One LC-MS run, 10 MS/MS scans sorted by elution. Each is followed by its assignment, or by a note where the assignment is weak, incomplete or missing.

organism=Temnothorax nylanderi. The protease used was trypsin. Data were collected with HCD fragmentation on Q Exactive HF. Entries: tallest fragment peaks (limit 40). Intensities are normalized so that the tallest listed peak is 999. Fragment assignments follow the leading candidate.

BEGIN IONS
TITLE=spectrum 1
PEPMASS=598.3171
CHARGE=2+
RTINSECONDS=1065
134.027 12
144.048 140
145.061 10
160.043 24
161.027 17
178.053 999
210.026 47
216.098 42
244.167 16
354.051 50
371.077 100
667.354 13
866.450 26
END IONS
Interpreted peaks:
b2 145.06
b3 216.10
y2 244.17
y6 667.35
y8 866.45
Best match: SGALAQGQHTPK with an M+1 precursor
Estimated probability: 0.90
Also possible: -
Intensity explained: 7%
Neutral mass: 1194.620 Da (M+1 peak)

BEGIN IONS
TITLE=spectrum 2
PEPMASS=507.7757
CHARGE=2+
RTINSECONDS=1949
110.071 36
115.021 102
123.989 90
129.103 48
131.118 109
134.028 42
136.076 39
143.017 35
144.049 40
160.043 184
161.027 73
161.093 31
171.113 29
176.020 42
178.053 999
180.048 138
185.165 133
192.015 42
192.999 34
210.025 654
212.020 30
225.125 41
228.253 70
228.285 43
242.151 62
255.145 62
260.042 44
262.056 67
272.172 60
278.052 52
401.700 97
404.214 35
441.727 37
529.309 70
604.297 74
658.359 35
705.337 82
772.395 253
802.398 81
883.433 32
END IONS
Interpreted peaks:
b2-NH3 225.13
b2 242.15
y2-NH3 255.15
y2 272.17
y8-H2O++ 441.73
y5 529.31
y6 658.36
y7 772.40
y8-NH3 883.43
Best match: LQNESGIPR with an M+1 precursor
Estimated probability: 0.99
Also possible: -
Intensity explained: 15%
Neutral mass: 1013.537 Da (M+1 peak)

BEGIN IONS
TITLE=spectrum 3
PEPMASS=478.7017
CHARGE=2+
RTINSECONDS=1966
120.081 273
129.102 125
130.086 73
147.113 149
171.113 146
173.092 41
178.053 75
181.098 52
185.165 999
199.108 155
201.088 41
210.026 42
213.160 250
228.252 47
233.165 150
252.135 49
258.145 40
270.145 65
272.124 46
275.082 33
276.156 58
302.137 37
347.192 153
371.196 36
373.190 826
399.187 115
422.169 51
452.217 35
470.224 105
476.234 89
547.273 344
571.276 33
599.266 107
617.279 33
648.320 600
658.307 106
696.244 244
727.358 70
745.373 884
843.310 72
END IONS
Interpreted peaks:
immonium F 120.08
y1-H2O 129.10
y1-NH3 130.09
y1 147.11
a2 233.17
y3 422.17
y6 696.24
y7 843.31
Best match: LFGGC(cam)C(cam)DK
Estimated probability: 0.85
Also possible: other, probability 0.15
Intensity explained: 17%
Neutral mass: 955.389 Da

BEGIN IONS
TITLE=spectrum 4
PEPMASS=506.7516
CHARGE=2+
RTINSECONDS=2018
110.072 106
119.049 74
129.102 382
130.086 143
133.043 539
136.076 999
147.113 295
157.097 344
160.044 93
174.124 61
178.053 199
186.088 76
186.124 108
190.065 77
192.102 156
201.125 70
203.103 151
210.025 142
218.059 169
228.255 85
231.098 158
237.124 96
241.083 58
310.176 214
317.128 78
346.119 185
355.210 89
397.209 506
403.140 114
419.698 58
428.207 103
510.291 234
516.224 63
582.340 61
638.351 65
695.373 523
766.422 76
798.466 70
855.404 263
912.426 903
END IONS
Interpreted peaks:
a2 129.10
y1-NH3 130.09
immonium C(cam) 133.04
immonium Y 136.08
y1 147.11
b2 157.10
int. GQ 186.09
int. GC(cam)-CO 190.07
int. IS 201.13
int. GC(cam) 218.06
y2 310.18
b3 317.13
int. C(cam)GQ 346.12
y3 397.21
int. GC(cam)GQ 403.14
y7++ 428.21
y4 510.29
y5 638.35
y6 695.37
y7 855.40
y8 912.43
Best match: VGC(cam)GQISYK with an M+1 precursor
Estimated probability: 0.99
Also possible: -
Intensity explained: 77%
Neutral mass: 1011.489 Da (M+1 peak)

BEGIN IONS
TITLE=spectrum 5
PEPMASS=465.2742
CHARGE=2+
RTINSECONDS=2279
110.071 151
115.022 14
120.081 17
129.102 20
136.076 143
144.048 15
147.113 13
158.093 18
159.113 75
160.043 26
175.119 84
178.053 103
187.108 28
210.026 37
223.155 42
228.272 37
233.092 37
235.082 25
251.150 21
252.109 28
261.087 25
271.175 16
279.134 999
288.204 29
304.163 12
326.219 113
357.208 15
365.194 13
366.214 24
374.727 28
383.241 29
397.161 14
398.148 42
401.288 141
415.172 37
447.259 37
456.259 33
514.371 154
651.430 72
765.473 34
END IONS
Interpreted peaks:
immonium H 110.07
immonium Y 136.08
y1-NH3 158.09
y1 175.12
int. HI-CO 223.16
int. HI 251.15
int. NH 252.11
b2-NH3 261.09
y2-NH3 271.18
y2 288.20
y5++ 326.22
int. NHI 365.19
y6-NH3++ 374.73
y6++ 383.24
b3-H2O 397.16
b3-NH3 398.15
y3 401.29
b3 415.17
precursor-NH3++ 456.26
y4 514.37
y5 651.43
y6 765.47
Best match: YNHIILR with an M+1 precursor
Estimated probability: 0.99
Also possible: -
Intensity explained: 45%
Neutral mass: 928.534 Da (M+1 peak)

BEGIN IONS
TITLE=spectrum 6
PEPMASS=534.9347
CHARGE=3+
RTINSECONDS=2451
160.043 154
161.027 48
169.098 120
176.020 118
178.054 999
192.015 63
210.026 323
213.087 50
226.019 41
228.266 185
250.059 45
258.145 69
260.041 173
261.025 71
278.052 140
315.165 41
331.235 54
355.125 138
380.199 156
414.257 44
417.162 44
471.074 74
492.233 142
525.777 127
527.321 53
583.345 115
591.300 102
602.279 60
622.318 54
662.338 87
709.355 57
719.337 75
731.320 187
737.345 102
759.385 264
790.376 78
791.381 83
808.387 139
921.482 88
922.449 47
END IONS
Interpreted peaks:
y2-H2O 258.15
b2 315.17
y7++ 380.20
int. EESA 417.16
y4 492.23
y5 591.30
b5 602.28
y6 662.34
b6 731.32
y7 759.39
Best match: (cam)-KEESAEIPAVSEEK
Estimated probability: 0.60
Also possible: K(cam)EESAEIPAVSEEK, probability 0.05; KE(cam)ESAEIPAVSEEK, probability 0.05; other, probability 0.30
Localization is not certain.
Neutral mass: 1601.782 Da

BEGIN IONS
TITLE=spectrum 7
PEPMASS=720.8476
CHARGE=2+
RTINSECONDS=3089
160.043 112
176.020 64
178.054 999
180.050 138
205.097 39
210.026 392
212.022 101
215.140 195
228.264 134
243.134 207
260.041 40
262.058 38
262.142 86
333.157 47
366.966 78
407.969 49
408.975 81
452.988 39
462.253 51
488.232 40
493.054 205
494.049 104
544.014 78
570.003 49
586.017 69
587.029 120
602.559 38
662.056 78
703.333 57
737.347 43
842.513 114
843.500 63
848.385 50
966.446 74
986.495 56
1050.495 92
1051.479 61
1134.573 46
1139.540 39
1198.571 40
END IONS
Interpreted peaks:
a2 215.14
b2 243.13
y2 262.14
y4 462.25
y8-H2O++ 488.23
b6 703.33
y6 737.35
y7-NH3 848.39
y9 1050.50
Best match: LEFGQQM(ox)QSIDK with an M+1 precursor
Estimated probability: 0.75
Also possible: other, probability 0.25
Neutral mass: 1439.681 Da (M+1 peak)

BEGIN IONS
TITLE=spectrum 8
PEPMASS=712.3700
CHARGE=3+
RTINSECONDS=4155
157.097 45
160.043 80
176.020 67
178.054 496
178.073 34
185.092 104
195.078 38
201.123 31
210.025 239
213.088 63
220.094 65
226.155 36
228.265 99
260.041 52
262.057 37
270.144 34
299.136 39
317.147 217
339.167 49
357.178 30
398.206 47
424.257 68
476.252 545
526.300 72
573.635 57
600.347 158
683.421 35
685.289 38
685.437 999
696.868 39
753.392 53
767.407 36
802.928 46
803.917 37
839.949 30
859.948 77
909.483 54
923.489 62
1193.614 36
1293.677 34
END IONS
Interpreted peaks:
y2 220.09
b2 226.16
y3-H2O 299.14
y3 317.15
b4 398.21
b5 526.30
b14++ 767.41
b15++ 802.93
b16++ 859.95
b17++ 909.48
Best match: KPDGKPPLDFTSHIANVPSN with an M+1 precursor
Estimated probability: 0.90
Also possible: -
Intensity explained: 16%
Neutral mass: 2134.088 Da (M+1 peak)

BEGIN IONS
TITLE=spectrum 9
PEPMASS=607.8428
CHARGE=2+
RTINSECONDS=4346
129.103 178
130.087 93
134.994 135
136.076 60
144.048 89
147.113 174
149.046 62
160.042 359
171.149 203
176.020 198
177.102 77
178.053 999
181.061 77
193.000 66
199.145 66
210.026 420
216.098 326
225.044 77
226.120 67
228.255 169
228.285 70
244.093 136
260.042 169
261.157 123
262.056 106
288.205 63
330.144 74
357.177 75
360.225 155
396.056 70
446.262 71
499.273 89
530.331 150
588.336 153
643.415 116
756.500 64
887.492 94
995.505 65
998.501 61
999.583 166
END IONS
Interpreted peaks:
y1-H2O 129.10
y1-NH3 130.09
y1 147.11
a2 171.15
b2 199.15
y4 446.26
y10-H2O++ 499.27
y6 588.34
y9 887.49
Best match: VVQDALAALGEK with an M+1 precursor
Estimated probability: 0.80
Also possible: other, probability 0.20
Neutral mass: 1213.671 Da (M+1 peak)

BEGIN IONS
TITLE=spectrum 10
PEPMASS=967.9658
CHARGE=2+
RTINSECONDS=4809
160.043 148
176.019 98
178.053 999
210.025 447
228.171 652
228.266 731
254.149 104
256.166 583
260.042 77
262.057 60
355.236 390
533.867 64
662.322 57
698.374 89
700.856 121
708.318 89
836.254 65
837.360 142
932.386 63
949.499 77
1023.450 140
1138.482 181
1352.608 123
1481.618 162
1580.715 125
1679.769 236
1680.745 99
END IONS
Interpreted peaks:
a2 228.17
b2 256.17
b3 355.24
b6 698.37
y6 708.32
y7 837.36
y9 1023.45
y10 1138.48
y12 1352.61
y13 1481.62
y14 1580.72
y15 1679.77
Best match: (cam)-VVVVEDVDSVEC(cam)C(cam)GALK
Estimated probability: 0.70
Also possible: other, probability 0.30
Neutral mass: 1933.917 Da